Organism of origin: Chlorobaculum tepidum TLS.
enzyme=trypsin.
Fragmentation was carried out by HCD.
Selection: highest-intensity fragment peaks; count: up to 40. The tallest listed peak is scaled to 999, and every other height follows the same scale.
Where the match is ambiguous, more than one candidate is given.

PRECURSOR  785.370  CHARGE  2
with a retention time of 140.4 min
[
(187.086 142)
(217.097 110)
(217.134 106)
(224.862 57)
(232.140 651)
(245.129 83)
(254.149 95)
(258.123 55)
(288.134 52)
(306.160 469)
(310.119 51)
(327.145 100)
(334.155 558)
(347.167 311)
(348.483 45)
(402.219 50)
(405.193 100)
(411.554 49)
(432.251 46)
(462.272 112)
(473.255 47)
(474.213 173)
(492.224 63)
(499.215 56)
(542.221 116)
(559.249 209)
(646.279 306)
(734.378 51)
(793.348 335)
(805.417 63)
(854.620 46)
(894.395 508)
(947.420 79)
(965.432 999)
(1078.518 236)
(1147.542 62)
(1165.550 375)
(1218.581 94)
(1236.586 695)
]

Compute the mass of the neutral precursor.
1568.725 Da, calculated as (m/z − 1.00728) × 2.

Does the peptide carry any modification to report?
None to report.

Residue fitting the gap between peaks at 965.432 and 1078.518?
The residue matching the gap of 113.086 is leucine or isoleucine (L/I), residue mass 113.084.

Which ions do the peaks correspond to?
y2: 232.140
internal WA: 258.123
a2: 306.160
b2: 334.155
y3: 347.167
b3: 405.193
b4-18: 474.213
b4: 492.224
y5-17: 542.221
y5: 559.249
y6: 646.279
y7: 793.348
y8: 894.395
y9-18: 947.420
y9: 965.432
y10: 1078.518
y11-18: 1147.542
y11: 1165.550
y12-18: 1218.581
y12: 1236.586

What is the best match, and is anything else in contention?
FWASIATFSPDDGR
Posterior probability: 99%